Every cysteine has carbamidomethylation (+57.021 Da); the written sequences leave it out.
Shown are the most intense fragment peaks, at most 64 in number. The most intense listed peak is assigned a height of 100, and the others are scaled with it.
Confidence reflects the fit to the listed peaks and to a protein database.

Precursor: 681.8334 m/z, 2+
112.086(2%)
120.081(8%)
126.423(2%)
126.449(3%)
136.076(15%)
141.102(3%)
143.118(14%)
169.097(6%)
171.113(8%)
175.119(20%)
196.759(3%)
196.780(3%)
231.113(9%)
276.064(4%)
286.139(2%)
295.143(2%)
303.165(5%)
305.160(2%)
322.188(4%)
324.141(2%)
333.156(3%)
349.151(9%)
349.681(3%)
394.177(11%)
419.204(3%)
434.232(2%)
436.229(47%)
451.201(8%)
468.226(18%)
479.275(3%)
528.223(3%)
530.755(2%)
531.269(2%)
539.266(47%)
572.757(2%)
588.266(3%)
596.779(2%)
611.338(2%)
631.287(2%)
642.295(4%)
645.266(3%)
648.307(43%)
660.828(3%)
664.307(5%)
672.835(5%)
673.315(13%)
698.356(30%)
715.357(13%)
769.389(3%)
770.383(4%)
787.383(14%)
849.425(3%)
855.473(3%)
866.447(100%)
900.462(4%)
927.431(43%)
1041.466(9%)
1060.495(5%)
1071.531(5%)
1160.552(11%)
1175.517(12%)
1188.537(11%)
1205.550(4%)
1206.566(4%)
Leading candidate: GLDCLRPDNFR
Assignment confidence: 0.99
Not ruled out: nothing close
Precursor mass error: +0.9 ppm | Backbone bonds with an ion: 6 of 10 | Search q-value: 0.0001 | Protein match: Uncharacterized protein (SMACR_12071, A0A8S8ZY69) | Organism: Sordaria macrospora | Neutral mass: 1361.652 Da
Peaks accounted for:
175.12	y1 +R
322.19	y2 +F
436.23	y3 +N
648.31	y5 +PD
539.27	y8^2+ +CLR
596.78	y9^2+ +D
171.11	b2 +GL
286.14	b3 +D
715.36	b6 +CLR
927.43	b8 +PD
1041.47	b9 +N
1188.54	b10 +F
305.16	y2-17
419.20	y3-17
631.29	y5-17
787.38	y6-17
900.46	y7-17
1060.50	y8-17
530.76	y8-17^2+
1175.52	y9-17
588.27	y9-17^2+
143.12	a2
1160.55	a10
672.84	parent-18^2+
673.32	parent-17^2+
276.06	internal-DC
112.09	immonium R-17
120.08	immonium F
Likely co-fragmented peptide: AGYGFPAPGRPNAS (2+, m/z 681.33): b4 349.15, b7 664.31, y7 698.36, y8 769.39, y9 866.45, b11 1071.53

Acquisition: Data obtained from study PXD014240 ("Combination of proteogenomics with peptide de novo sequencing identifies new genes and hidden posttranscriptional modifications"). organism=Sordaria macrospora. The sample: strain: R19027 (wild type); genotype: wild type; genome: PRJNA391581; material: mycelium; time: 7 days; medium: BMM liquid medium; method: trypsin digestion, pH 8. Digestion protease: trypsin.